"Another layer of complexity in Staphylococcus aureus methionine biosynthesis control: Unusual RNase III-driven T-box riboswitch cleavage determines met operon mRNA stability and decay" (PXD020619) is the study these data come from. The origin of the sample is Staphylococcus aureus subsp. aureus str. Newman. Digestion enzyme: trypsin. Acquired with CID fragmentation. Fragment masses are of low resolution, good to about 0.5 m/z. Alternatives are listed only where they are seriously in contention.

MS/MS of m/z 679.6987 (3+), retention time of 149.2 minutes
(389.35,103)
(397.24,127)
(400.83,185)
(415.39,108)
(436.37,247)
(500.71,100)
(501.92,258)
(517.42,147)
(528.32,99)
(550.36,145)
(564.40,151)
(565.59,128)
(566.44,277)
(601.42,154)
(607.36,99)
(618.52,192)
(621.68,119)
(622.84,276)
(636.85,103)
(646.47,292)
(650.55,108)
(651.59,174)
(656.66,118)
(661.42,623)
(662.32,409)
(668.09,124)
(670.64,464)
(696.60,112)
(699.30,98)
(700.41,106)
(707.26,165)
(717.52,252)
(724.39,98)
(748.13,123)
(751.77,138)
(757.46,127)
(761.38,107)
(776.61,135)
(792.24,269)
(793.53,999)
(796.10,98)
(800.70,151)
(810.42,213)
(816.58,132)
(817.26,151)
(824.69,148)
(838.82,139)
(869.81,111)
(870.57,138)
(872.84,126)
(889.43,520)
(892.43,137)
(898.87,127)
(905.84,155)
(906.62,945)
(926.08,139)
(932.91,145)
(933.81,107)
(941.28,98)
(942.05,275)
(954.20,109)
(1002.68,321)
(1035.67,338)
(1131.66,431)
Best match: QLNYVVTAIEIFEQYAK(+8.01)
Match confidence: confident, 99%
Mods: a heavy SILAC label on K17; Molecular formula: C89[13C]6H145N19[15N]2O28; Mass error: +1.6 ppm; Matched intensity: 37%; Cleavages seen: 10 of 16; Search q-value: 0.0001; Source protein: phosphomevalonate kinase (mvaK2, A0A0H3K785); Location: 77-93; Order not fixed by the main ion series: Q1-L2, N3-V5, T7-I9, Y15-A16
Peak annotations:
y_3 389.35
y_4 517.42
y_5 646.47
y_6 793.53
y_7 906.62
y_8 1035.67
y_15++ 898.87
b_5 618.52
b_6 717.52
b_9 1002.68
b_9++ 501.92
b_10 1131.66
b_12++ 696.60
b_16++ 942.05
b_5-NH3 or y_10-H2O++ 601.42